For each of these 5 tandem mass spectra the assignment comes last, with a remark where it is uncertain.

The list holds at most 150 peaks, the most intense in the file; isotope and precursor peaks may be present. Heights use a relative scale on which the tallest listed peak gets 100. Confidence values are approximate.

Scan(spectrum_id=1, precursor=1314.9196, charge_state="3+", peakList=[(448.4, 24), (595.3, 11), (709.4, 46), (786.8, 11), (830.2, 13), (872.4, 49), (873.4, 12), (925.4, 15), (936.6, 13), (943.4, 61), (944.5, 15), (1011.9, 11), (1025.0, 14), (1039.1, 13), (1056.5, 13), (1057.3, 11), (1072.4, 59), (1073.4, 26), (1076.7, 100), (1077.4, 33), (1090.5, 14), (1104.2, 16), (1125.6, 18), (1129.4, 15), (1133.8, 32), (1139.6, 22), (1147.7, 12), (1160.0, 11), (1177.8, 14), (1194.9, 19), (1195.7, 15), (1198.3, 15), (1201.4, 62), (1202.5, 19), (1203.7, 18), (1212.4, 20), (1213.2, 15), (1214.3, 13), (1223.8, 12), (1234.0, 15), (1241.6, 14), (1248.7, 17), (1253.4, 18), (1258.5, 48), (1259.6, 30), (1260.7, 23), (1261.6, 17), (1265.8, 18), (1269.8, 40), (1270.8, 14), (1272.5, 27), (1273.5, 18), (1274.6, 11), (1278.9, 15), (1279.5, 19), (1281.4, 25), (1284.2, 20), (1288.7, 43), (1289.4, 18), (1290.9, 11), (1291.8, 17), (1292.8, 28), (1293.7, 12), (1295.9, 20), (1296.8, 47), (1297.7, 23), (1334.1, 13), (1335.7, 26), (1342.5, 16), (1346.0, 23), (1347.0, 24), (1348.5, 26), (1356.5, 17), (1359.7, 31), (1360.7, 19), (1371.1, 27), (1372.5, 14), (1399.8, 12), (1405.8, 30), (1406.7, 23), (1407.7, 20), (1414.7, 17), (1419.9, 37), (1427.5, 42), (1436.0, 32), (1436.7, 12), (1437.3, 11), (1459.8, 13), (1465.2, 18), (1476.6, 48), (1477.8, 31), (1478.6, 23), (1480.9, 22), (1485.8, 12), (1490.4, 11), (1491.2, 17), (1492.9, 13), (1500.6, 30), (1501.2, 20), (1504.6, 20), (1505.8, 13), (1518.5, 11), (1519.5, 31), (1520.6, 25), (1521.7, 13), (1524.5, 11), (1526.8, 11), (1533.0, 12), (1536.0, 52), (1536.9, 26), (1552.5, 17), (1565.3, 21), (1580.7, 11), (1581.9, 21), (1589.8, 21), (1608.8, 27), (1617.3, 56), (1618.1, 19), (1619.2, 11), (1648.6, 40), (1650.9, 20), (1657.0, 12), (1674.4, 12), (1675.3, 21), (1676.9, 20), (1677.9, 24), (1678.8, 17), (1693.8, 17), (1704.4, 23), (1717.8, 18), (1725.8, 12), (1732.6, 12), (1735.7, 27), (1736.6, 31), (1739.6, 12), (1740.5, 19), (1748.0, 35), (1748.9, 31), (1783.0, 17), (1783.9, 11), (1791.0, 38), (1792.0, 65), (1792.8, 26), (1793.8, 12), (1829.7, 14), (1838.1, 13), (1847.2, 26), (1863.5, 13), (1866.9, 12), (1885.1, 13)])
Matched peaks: y(5)+ 595.3, y(6)+ 709.4, y(7)+ 872.4, y(7)+ M+1 873.4, y(8)+ 943.4, y(9)+ 1072.4, y(9)+ M+1 1073.4, y(19)++ 1076.7, b(20)++ 1104.2, y(20)++ 1133.8, b(21)++ 1147.7, y(10)+ 1201.4, y(10)+ M+1 1202.5, b(22)++ 1212.4, b(11)-NH3+ 1241.6, b(11)+ 1258.5, b(11)+ M+1 1259.6, y(11)+ 1272.5, y(11)+ M+1 1273.5, b(24)++ 1335.7, y(24)++ or y(12)-NH3+ 1342.5, y(12)+ 1359.7, y(12)+ M+1 1360.7, b(25)++ 1371.1, b(12)+ 1405.8, b(12)+ M+1 1406.7, b(26)++ 1436.0, b(13)+ 1476.6, b(27)++ 1500.6, y(13)+ 1519.5, y(13)+ M+1 1520.6, b(28)++ 1536.0, b(14)+ 1589.8, b(29)++ 1617.3, y(14)+ 1648.6, b(30)++ 1674.4, b(15)+ 1676.9, b(15)+ M+1 1677.9, y(15)+ 1735.7, y(15)+ M+1 1736.6, b(31)++ 1748.0, b(16)+ or b(32)++ 1791.0
Peptide candidates:
- DMAAFNERPIIFALSNPTSMSEC(cam)SAEEAYNFSEGR selected as M+1	favoured
- DMAAFNERPIIFALSN(deam)PTSMSEC(cam)SAEEAYNFSEGR	outside chance
Neutral mass: 3941.737 Da (M+1 peak)

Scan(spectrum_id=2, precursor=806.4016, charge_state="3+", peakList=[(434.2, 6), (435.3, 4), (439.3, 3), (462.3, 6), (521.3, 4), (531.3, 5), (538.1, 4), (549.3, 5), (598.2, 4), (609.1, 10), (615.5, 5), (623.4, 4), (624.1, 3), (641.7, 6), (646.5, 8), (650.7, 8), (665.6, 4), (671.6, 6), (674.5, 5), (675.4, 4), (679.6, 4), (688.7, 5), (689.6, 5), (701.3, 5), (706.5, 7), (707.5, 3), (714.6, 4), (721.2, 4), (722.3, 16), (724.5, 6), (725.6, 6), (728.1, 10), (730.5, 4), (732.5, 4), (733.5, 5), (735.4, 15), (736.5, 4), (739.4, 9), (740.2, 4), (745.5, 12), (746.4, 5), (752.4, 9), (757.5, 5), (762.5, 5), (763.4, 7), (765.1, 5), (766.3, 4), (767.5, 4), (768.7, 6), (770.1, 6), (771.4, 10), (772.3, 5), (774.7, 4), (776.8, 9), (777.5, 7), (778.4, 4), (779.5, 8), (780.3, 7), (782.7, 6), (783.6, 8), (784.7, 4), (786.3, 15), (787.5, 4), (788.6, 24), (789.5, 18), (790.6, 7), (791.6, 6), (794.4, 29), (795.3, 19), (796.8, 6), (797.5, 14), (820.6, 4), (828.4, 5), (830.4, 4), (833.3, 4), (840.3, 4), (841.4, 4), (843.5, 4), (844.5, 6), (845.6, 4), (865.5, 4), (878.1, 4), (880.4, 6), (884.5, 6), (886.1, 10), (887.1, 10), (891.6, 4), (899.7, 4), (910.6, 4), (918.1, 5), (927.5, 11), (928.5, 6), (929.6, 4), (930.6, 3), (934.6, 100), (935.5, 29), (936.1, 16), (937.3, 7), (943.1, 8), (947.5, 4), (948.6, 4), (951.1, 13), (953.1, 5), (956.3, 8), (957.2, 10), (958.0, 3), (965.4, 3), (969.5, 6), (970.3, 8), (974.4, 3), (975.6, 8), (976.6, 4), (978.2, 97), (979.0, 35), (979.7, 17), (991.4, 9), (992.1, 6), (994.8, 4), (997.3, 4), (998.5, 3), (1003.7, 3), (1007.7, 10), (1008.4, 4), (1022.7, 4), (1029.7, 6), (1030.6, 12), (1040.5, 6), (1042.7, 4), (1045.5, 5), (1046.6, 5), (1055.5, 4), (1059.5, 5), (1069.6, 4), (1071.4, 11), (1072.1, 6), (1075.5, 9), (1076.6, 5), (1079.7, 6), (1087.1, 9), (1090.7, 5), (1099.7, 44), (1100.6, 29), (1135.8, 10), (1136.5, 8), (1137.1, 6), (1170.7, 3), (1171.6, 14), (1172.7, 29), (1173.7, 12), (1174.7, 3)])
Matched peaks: b(4)+ 462.3, b(5)+ 549.3, y(7)+ 752.4, y(8)+ 865.5, y(16)++ 886.1, y(17)++ 934.6, y(18)++ 978.2, y(19)++ 1071.4, y(10)+ 1075.5, y(10)+ M+1 1076.6, y(20)++ 1099.7, b(21)++ 1135.8
Peptide candidates:
- AFGWSPPQYGHLPLIMNSDGTK selected as M+1	probable
- AFGWSPPQYGHLPLIMN(deam)SDGTK	outside chance
Chemical formula: C111H162N28O31S | Matched intensity: 23% | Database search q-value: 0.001 | Neutral mass: 2416.183 Da (M+1 peak)

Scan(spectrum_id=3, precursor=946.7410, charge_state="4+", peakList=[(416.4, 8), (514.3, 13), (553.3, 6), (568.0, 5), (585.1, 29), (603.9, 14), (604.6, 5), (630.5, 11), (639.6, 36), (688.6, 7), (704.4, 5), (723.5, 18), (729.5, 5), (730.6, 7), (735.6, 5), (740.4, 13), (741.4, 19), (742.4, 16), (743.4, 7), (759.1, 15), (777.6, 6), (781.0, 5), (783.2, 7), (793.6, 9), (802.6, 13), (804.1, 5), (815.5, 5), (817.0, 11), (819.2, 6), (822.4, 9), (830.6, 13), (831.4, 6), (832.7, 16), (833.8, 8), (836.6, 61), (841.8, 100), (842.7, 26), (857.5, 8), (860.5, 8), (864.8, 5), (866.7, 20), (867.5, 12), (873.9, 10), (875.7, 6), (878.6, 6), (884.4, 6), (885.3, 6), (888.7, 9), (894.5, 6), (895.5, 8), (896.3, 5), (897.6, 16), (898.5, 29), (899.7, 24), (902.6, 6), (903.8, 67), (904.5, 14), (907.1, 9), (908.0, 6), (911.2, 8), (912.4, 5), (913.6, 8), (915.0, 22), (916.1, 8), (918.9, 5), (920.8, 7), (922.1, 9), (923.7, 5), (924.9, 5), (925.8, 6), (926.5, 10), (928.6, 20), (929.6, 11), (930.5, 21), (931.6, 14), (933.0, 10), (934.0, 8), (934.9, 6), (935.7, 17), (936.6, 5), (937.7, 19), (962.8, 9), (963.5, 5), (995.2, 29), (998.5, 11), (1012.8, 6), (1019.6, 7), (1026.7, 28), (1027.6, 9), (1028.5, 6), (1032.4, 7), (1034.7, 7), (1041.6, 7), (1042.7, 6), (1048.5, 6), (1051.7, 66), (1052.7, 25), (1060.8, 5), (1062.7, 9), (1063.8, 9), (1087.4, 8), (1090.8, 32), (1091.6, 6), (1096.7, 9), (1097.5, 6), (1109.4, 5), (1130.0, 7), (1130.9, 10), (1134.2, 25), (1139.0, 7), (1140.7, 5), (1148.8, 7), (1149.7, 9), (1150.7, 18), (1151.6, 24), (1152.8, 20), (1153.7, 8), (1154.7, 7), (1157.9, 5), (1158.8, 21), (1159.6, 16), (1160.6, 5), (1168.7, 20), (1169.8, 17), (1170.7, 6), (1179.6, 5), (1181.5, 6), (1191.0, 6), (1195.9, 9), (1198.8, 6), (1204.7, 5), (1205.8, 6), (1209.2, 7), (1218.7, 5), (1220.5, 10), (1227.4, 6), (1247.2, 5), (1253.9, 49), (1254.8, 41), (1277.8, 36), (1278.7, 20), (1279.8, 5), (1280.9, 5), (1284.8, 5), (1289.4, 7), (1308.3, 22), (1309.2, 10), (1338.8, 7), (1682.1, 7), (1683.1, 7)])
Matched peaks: y(3)+ 416.4, y(4)-NH3+ 514.3, y(10)++ 585.1, b(12)++ 603.9, b(13)++ 639.6, b(15)++ or a(7)+ 723.5, b(16)++ 759.1, b(17)++ 802.6, y(25)+++ 836.6, y(15)++ 841.8, b(19)++ 866.7, y(8)-NH3+ or y(28)+++ 926.5, b(21)++ 930.5, b(22)++ 995.2, y(19)++ 1026.7, b(23)++ 1051.7, y(32)+++ 1063.8, y(21)++ 1090.8, y(22)++ 1134.2, y(10)-H2O+ 1150.7, y(10)-NH3+ 1151.6, y(35)+++ 1158.8, y(10)+ 1168.7, y(25)++ 1253.9, b(13)+ 1277.8, b(13)+ M+1 1278.7, y(26)++ 1289.4, b(28)++ 1308.3
Peptide candidates:
- TAHSVVRPASEAAPAASGAGAELPPGFDPQGILEDIRK selected as M+1	favoured
- TAHSVVRPASEAAPAASGAGAELPPGFDPQ(deam)GILEDIRK	outside chance
Neutral mass: 3782.935 Da (M+1 peak)

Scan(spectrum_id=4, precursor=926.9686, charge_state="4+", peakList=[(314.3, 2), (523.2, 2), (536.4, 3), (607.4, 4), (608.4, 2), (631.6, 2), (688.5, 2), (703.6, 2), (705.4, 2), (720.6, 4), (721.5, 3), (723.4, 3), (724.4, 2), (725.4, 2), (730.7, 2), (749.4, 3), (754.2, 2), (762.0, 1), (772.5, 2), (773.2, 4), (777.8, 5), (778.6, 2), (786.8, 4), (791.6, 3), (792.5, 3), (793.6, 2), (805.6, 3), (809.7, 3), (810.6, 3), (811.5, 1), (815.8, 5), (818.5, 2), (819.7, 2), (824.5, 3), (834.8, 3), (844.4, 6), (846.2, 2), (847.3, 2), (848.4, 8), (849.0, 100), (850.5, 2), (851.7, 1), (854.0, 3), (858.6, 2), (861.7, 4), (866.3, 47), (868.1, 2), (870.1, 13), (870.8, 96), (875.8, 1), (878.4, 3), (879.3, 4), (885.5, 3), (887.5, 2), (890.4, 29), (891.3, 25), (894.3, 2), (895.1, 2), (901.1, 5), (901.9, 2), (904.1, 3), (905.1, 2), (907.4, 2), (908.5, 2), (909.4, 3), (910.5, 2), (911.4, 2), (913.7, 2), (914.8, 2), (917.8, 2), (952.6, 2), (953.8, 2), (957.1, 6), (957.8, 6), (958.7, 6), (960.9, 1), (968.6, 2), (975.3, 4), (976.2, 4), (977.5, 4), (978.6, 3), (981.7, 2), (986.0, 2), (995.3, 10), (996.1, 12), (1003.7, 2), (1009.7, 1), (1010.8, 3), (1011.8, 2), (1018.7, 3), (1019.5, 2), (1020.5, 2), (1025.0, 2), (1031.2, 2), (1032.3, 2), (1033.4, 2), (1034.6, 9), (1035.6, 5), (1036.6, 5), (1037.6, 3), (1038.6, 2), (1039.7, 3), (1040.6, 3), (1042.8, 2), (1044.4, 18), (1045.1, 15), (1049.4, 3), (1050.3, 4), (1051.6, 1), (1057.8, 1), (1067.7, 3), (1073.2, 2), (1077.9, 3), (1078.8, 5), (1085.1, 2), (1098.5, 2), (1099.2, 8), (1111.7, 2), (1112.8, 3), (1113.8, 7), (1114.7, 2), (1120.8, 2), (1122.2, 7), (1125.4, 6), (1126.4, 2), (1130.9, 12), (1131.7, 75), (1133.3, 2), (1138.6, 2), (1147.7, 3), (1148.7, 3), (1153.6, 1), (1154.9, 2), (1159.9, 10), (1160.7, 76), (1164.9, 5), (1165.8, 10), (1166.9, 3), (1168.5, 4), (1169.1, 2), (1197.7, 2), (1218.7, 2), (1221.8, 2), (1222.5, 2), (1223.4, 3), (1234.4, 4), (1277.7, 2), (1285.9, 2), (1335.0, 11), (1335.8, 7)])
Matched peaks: y(4)+ 536.4, y(5)+ 607.4, y(5)+ M+1 608.4, y(6)+ 720.6, y(24)+++ 890.4, y(8)+ 977.5, y(8)+ M+1 978.6, y(27)+++ 995.3, y(9)+ 1034.6, y(9)+ M+1 1035.6, y(28)+++ 1044.4, y(20)-H2O++ 1099.2, b(20)++ 1131.7, y(10)+ 1147.7, y(31)+++ 1159.9, y(21)++ 1165.8, y(11)+ 1218.7, y(24)++ 1335.0
Peptide candidates:
- LLSPYFDTVPQLDEDSKPDTSHAIGWALATFLR selected as M+1	uncertain
- LLSPYFDTVPQ(deam)LDEDSKPDTSHAIGWALATFLR	outside chance
Neutral mass: 3703.845 Da (M+1 peak)

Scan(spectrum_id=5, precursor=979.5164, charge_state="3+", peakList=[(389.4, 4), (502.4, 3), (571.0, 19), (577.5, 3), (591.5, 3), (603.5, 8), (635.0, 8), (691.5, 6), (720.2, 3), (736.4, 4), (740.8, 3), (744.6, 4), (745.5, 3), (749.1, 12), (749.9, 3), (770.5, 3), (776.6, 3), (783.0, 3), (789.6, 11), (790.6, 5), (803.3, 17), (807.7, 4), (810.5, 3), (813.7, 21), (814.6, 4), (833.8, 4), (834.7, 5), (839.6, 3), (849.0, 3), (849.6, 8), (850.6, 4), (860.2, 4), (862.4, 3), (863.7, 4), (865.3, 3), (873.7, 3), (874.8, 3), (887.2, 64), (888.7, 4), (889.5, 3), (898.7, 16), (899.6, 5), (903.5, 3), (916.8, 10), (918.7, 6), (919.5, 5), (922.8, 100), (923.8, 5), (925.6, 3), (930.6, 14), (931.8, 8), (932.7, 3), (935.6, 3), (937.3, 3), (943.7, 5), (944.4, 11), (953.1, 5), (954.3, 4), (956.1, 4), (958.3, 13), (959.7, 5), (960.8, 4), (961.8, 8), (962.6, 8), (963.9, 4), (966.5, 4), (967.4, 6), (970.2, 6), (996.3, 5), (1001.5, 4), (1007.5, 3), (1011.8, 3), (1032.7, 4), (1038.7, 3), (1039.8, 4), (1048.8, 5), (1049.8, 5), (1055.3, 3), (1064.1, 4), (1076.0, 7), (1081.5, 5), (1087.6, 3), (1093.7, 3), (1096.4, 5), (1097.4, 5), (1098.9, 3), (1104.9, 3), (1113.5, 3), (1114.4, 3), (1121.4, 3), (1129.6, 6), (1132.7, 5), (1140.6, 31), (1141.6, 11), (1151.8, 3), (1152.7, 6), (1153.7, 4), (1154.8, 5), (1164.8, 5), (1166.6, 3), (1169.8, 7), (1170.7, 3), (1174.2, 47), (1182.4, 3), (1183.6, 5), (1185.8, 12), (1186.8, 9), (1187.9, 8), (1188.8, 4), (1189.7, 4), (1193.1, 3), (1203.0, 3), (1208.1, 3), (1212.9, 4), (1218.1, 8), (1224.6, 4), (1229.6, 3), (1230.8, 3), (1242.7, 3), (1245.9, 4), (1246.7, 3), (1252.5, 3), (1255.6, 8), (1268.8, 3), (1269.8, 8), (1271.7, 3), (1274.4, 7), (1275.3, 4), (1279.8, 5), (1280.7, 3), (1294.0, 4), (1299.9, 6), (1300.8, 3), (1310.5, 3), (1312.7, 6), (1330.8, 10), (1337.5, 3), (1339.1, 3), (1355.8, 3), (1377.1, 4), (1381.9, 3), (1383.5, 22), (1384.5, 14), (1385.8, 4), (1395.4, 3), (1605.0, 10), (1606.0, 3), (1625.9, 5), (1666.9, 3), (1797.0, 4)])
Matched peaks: y(3)+ 389.4, y(4)+ 502.4, y(10)++ 571.0, b(8)+ 810.5, b(16)++ 898.7, y(24)+++ 922.8, y(8)+ 930.6, y(8)+ M+1 931.8, b(10)+ 1081.5, y(10)+ 1140.6, y(10)+ M+1 1141.6, y(20)++ 1185.8, y(11)+ 1269.8, b(24)++ 1330.8, y(24)++ 1383.5, b(15)+ 1666.9
Peptide candidates:
- AVPANILMDRELDLDEPLGELELIEK selected as M+1	favoured
- AVPAN(deam)ILMDRELDLDEPLGELELIEK	outside chance
Protein: glycine dehydrogenase (aminomethyl-transferring) (CGI_10021361, K1RG52) | Neutral mass: 2935.527 Da (M+1 peak)

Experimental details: The specimen is from Magallana gigas. Cleaved with trypsin. Expect fragment mass errors of up to 0.5 m/z.